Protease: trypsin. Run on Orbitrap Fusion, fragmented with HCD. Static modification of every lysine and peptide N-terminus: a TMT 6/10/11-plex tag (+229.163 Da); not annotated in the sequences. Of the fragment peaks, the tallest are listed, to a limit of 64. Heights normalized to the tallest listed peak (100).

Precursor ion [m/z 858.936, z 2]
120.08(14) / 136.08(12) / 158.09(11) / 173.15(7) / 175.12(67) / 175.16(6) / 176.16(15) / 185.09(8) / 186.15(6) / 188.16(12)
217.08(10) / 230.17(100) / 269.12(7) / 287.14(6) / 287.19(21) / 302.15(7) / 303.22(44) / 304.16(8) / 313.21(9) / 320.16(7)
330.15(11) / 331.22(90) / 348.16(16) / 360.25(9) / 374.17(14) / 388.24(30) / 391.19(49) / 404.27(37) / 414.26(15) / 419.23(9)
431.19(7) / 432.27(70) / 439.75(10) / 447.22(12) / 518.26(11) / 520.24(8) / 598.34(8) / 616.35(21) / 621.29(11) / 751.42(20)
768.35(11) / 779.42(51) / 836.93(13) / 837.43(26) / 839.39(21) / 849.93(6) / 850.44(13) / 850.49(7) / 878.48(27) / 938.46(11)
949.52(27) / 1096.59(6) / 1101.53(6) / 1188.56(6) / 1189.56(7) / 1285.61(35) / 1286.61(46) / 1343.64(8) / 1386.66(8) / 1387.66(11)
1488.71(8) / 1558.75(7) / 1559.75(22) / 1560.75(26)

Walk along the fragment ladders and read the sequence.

Given a precursor m/z of 858.936 and a charge of 2+, the neutral mass equals 1715.857 Da.

y-ion series, C-terminus onward, starting at 19.018 (water plus a proton):
y1 175.12: +156.10 = R
y2 304.16: +129.04 = E
y3 391.19: +87.03 = S
y4 520.24: +129.05 = E
y5 621.29: +101.05 = T
y6 768.35: +147.06 = F
y7 839.39: +71.04 = A
y8 938.46: +99.07 = V
y9 1101.53: +163.07 = Y
y10 1188.56: +87.03 = S
y11 1285.61: +97.05 = P
y12 1386.66: +101.05 = T
Spacing between the final y ion and MH+: 330.20 = T with the terminal +229.16

b ladder (N-terminus first), start = proton (1.007):
b1 331.22: +330.21 = T with the terminal +229.16
b2 432.27: +101.05 = T
b4 616.35: +184.08 = a mass that would fit P + S
b5 779.42: +163.07 = Y
b6 878.48: +99.06 = V
b7 949.52: +71.04 = A
b8 1096.59: +147.07 = F

Result: TTPSYVAFTESER, 1715.857 Da (calculated).

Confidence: 0.99
Ions assigned:
| m/z | ion |
|---|---|
| 120.08 | immonium F |
| 136.08 | immonium Y |
| 158.09 | y1-NH3 |
| 175.12 | y1 |
| 185.09 | int(PS) |
| 217.08 | int(ES) |
| 230.17 | whole tag |
| 287.14 | y2-NH3 |
| 302.15 | int(AFT-H2O) |
| 303.22 | a1 |
| 304.16 | y2 |
| 320.16 | int(AFT) |
| 330.15 | int(PSY-H2O) |
| 331.22 | b1 |
| 348.16 | int(PSY) |
| 374.17 | y3-NH3 |
| 391.19 | y3 |
| 404.27 | a2 |
| 414.26 | b2-H2O |
| 419.23 | int(VAFT) |
| 432.27 | b2 |
| 447.22 | int(PSYV) |
| 518.26 | int(PSYVA) |
| 520.24 | y4 |
| 598.34 | b4-H2O |
| 616.35 | b4 |
| 621.29 | y5 |
| 751.42 | a5 |
| 768.35 | y6 |
| 779.42 | b5 |
| 839.39 | y7 |
| 849.93 | precursor-H2O++ |
| 850.49 | a6 |
| 878.48 | b6 |
| 938.46 | y8 |
| 949.52 | b7 |
| 1096.59 | b8 |
| 1101.53 | y9 |
| 1188.56 | y10 |
| 1189.56 | y10 iso1 |
| 1285.61 | y11 |
| 1286.61 | y11 iso1 |
| 1386.66 | y12 |
| 1387.66 | y12 iso1 |